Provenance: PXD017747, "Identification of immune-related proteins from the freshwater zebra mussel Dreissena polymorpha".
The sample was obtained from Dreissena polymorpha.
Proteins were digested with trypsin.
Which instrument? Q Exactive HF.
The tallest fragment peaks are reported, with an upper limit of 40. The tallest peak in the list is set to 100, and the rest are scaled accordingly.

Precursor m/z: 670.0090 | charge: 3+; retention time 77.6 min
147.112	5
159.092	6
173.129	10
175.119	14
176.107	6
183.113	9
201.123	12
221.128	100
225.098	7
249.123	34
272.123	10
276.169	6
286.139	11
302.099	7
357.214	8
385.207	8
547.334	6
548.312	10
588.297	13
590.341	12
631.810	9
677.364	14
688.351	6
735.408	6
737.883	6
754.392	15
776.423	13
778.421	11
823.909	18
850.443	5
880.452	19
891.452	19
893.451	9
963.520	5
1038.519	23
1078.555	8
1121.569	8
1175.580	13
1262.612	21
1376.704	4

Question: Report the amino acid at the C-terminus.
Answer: R = arginine.

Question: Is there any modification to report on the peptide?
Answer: No, nothing to report.

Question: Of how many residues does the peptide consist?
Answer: A total of 18 residues.

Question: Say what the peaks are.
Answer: 173.129 = IS-CO internal | 175.119 = y1 | 183.113 = IS-H2O internal | 201.123 = IS internal | 221.128 = a2 | 225.098 = SH internal | 249.123 = b2 | 272.123 = GDV internal | 276.169 = y2 | 286.139 = IGD internal | 385.207 = IGDV internal | 548.312 = y5 | 588.297 = y10++ | 631.810 = y11++ | 677.364 = y6 | 688.351 = y12++ | 737.883 = y13++ | 776.423 = y7 | 823.909 = y15++ | 880.452 = y16++ | 891.452 = y8 | 1038.519 = y9 | 1175.580 = y10 | 1262.612 = y11

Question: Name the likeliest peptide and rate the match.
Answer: {"TFIGDVISHFDVESGKTR": 0.99}